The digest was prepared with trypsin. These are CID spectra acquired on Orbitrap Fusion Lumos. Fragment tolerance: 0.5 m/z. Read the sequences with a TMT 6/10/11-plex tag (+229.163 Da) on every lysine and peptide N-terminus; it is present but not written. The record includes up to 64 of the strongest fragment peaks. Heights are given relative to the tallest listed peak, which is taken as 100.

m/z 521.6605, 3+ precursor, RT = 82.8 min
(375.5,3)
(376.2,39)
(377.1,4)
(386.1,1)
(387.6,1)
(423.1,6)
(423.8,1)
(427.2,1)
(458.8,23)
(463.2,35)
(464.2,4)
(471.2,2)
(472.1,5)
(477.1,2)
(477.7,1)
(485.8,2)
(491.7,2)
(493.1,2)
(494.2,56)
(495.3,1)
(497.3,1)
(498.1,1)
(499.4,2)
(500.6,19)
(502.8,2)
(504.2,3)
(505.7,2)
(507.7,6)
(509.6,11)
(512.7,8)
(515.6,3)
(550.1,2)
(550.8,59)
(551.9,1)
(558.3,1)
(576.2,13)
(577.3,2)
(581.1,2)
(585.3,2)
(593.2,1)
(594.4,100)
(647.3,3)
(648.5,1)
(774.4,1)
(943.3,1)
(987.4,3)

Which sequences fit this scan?
FLAGGVAAAISK (99%)

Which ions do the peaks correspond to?
376.2 y1+, 377.1 b1+, 423.1 b7++, 458.8 b8++, 463.2 y2+, 494.2 b9++, 515.6 prec-H2O+++, 550.8 b10++, 576.2 y3+, 577.3 y3+ 13C, 594.4 b11++ or y11++, 647.3 y4+, 774.4 b6+, 987.4 b9+